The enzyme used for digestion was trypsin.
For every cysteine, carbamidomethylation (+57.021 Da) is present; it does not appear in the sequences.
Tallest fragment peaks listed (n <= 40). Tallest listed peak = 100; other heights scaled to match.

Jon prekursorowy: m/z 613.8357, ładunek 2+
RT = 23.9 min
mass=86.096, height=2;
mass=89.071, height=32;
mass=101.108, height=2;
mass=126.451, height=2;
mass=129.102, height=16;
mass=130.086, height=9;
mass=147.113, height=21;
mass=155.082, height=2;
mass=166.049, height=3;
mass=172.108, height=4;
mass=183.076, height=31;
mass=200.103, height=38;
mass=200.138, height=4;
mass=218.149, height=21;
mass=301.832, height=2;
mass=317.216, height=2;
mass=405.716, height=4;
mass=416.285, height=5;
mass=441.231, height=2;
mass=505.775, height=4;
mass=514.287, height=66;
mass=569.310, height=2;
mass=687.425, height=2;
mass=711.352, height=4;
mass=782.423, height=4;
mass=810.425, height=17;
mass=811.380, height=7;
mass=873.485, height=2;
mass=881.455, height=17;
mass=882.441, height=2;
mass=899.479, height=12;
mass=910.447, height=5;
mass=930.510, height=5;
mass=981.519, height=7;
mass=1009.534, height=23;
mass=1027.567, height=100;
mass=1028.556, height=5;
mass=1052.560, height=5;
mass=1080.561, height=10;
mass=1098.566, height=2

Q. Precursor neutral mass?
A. First m/z − 1.00728, then × 2: 1225.657 Da.

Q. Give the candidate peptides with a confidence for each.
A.
* AQPGWRDVVAK	99%

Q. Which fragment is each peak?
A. y1 (147.11), y2 (218.15), y3 (317.22), y4 (416.29), y6 (687.43), y7 (873.49), y8 (930.51), y9 (1027.57), y9^2+ (514.29), b2 (200.10), b7 (811.38), b8 (910.45), b9 (1009.53), b10 (1080.56), y1-H2O (129.10), y1-NH3 (130.09), y2-H2O (200.14), y9-NH3^2+ (505.78), y10-H2O^2+ (569.31), b2-NH3 (183.08), a2 (172.11), a9 (981.52), a10 (1052.56), internal PG (155.08), internal PGWRDV (711.35), immonium K (101.11)

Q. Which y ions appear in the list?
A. y1, y2, y3, y4, y6, y7, y8 and y9.

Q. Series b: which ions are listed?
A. b2, b7, b8, b9 and b10.